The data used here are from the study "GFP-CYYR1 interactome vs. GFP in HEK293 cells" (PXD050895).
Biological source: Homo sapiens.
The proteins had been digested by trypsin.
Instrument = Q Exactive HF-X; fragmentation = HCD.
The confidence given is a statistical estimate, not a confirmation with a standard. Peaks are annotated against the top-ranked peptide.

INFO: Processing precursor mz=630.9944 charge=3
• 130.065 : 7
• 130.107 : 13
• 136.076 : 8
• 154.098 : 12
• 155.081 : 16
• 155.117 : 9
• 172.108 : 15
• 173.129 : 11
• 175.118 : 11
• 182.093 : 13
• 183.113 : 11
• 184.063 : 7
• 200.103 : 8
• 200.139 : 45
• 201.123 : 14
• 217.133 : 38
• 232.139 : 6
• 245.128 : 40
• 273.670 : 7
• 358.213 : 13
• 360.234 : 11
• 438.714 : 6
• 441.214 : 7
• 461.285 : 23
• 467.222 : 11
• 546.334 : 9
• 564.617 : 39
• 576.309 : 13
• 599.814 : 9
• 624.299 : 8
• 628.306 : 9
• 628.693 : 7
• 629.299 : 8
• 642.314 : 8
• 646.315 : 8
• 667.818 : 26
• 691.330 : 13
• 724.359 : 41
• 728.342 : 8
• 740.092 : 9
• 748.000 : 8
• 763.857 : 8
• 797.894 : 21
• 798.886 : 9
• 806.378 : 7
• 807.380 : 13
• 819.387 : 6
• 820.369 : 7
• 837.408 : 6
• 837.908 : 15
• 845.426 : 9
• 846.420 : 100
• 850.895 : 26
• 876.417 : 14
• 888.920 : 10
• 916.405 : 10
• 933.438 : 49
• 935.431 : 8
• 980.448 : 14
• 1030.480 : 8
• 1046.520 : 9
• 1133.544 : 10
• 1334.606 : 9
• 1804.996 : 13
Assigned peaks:
  360.234 y3
  461.285 y4
  576.309 y5
  691.330 y6
  819.387 y7
  876.417 y8
  438.714 y8²⁺
  933.438 y9
  467.222 y9²⁺
  1046.520 y10
  1133.544 y11
  624.299 y12²⁺
  667.818 y13²⁺
  724.359 y14²⁺
  797.894 y15²⁺
  846.420 y16²⁺
  564.617 y16³⁺
  200.139 b2
  172.108 y3-NH3²⁺
  916.405 y9-NH3
  837.408 y16-H2O²⁺
  837.908 y16-NH3²⁺
  183.113 b2-NH3
  173.129 int(LS-CO)
  201.123 int(LS)
  217.133 int(PF-CO)
  245.128 int(PF)
  358.213 int(PFL)
  646.315 int(PFLSNS)
Suggested sequence: AKPFLSNSLGGQDDTRGK - firm
Modified residues: none | Elemental formula: C80H131N25O28 | Precursor mass error: +1.0 ppm | Intensity explained: 65% | Bonds covered: 14 of 17 | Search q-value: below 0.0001 | Source protein: SH3 and PX domain-containing protein 2B (SH3PXD2B, A1X283)